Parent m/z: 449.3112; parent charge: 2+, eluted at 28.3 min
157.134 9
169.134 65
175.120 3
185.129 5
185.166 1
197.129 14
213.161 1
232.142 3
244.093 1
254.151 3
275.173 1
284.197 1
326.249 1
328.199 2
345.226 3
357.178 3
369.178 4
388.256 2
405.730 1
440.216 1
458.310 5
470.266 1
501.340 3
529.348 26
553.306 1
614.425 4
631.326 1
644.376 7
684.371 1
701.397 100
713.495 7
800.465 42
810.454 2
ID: AIVLILQK
Match confidence: 90%
Chemical formula: C43H80N10O10; Monoisotopic mass: 896.6059 Da; Precursor error: +2.2 ppm; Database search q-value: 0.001; Residues whose order the peaks leave open: A1-I2, Q7-K8
Annotated peaks:
* 157.134 = a2
* 185.129 = b2
* 275.173 = y2
* 284.197 = b3
* 388.256 = y3
* 501.340 = y4
* 614.425 = y5
* 713.495 = y6

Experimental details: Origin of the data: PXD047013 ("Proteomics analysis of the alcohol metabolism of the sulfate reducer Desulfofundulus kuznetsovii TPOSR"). Biological source: Desulfofundulus sp. TPOSR. Peptides were produced with trypsin as the protease. Instrument: Orbitrap Exploris 480 (fragmentation by HCD).